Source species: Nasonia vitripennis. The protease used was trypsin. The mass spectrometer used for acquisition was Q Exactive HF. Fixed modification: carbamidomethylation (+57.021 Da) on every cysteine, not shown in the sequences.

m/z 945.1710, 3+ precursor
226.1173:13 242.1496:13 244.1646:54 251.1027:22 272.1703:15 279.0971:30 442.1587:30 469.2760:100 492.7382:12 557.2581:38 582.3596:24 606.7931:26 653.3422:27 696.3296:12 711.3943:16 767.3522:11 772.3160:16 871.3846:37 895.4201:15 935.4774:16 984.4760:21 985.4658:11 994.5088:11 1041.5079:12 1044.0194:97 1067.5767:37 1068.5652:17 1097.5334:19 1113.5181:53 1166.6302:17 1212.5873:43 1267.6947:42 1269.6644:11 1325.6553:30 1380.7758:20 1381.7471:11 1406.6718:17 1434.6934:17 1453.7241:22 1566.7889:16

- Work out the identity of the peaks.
  244.16: y2 +PK; 469.28: y4 +PQ; 582.36: y5 +I; 711.39: y6 +E; 1067.58: y9 +DQL; 1166.63: y10 +V; 1267.69: y11 +T; 1380.78: y12 +I; 772.32: b7; 871.38: b8 +V; 984.48: b9 +I; 492.74: b9++; 1113.52: b10 +E; 557.26: b10++; 1212.59: b11 +V; 606.79: b11++; 1325.66: b12 +L; 1453.72: b13 +Q; 1566.79: b14 +I; 226.12: internal PQ; 242.15: internal LQ

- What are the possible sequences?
  #1 RNAEDGEVIEVLQITVDQLEIPQPK (prob. 0.99)